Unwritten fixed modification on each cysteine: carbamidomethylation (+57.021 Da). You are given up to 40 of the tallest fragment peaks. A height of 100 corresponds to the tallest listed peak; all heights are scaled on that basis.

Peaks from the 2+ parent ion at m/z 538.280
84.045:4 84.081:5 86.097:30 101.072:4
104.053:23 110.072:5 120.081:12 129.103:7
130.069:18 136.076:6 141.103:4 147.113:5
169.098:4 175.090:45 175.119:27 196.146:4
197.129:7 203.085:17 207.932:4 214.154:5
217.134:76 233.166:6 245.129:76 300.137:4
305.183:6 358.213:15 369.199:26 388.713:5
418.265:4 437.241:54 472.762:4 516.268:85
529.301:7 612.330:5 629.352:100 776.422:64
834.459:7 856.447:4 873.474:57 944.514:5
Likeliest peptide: MAPFIFGHR, 99%
Formula: C51H74N14O10S | Calculated mass: 1074.5433 Da | Explained intensity: 88% | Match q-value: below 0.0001 | Observed mass: 1074.545 Da | Order not shown by the fragments: G7-H8
Peak identities:
84.045:4 [?] 84.081:5 [?] 86.097:30 [Imm-L/I] 101.072:4 [?]
104.053:23 [Imm-M] 110.072:5 [Imm-H] 120.081:12 [Imm-F] 129.103:7 [?]
130.069:18 [?] 136.076:6 [?] 141.103:4 [int AP-CO] 147.113:5 [?]
169.098:4 [int AP] 175.090:45 [a2] 175.119:27 [y1] 196.146:4 [?]
197.129:7 [?] 203.085:17 [b2] 207.932:4 [?] 214.154:5 [?]
217.134:76 [int PF-CO] 233.166:6 [?] 245.129:76 [int PF] 300.137:4 [b3]
305.183:6 [?] 358.213:15 [int PFI] 369.199:26 [y3] 388.713:5 [y6²⁺]
418.265:4 [?] 437.241:54 [y7²⁺] 472.762:4 [y8²⁺] 516.268:85 [y4]
529.301:7 [?] 612.330:5 [y5-NH3] 629.352:100 [y5] 776.422:64 [y6]
834.459:7 [?] 856.447:4 [y7-NH3] 873.474:57 [y7] 944.514:5 [y8]

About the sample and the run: Source species: Burkholderia sp. H5.7(2011). Recorded for this sample: strain: SRS-46; genome: SAMN08567954; material: cells; treatment: untreated (no uranium); dose: 0 µM uranium; time: 1 day; medium: 4 M medium with 0.04% yeast extract. The protease here was trypsin. Acquired on Q Exactive.